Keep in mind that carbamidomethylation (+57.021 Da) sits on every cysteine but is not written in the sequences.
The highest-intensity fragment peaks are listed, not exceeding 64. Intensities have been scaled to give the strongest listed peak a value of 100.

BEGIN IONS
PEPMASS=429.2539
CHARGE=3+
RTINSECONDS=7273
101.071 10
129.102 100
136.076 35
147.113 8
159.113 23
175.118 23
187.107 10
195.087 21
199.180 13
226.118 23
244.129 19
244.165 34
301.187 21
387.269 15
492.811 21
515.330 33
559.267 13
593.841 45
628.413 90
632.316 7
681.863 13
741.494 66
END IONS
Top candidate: VSDDKIIQLVR (0.50); else VSDDKIIQIVR (0.50)
Peak annotations (first sequence):
101.07 Q immonium
159.11 a2
175.12 y1
187.11 b2
244.13 int. DK
387.27 y3
492.81 y8²⁺
515.33 y4
593.84 y10²⁺
628.41 y5
741.49 y6

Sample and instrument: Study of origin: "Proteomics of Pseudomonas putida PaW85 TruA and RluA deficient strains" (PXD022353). The biological material was derived from Pseudomonas putida KT2440. The proteins were cleaved with trypsin. The data come from LTQ Orbitrap XL.